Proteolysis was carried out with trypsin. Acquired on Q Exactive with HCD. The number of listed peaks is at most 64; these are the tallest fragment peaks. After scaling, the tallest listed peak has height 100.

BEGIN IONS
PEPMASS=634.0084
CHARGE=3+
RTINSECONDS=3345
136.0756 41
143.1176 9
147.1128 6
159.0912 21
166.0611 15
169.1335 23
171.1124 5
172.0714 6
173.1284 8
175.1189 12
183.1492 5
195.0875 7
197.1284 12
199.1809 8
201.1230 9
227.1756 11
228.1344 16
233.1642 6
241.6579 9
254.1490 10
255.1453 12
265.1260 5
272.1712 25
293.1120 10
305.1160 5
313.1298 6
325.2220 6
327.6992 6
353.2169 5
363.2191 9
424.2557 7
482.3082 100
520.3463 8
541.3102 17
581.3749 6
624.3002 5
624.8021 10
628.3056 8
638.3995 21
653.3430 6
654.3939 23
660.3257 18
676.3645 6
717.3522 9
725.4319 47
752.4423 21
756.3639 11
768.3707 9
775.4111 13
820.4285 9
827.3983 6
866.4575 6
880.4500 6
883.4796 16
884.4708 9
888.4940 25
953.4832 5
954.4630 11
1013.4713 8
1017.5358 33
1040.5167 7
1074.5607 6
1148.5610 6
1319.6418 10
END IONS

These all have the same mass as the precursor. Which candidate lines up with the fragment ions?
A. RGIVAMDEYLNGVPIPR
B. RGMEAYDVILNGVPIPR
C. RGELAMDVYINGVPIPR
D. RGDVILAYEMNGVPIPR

Choice D (RGDVILAYEMNGVPIPR).

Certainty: confident, 99%
Peak annotations: 136.0756: immonium Y; 169.1335: VP-CO internal; 172.0714: NG internal; 175.1189: y1; 197.1284: VP internal; 199.1809: IL-CO internal; 227.1756: IL internal; 241.6579: y4^2; 254.1490: GVP internal; 255.1453: y2-NH3; 272.1712: y2; 293.1120: YE internal; 327.6992: b6^2; 363.2191: b7^2; 482.3082: y4; 541.3102: b5; 581.3749: y5; 638.3995: y6; 654.3939: b6; 660.3257: b12^2; 725.4319: b7; 752.4423: y7; 866.4575: y8-NH3; 883.4796: y8; 888.4940: b8; 1017.5358: b9; 1319.6418: b12
Likely also present: RGEGIDAGAGELDWIVSR (3+, m/z 634.32): 628.3056: b6; 756.3639: b8; 775.4111: y6; 827.3983: b9; 1013.4713: b11; 1074.5607: y9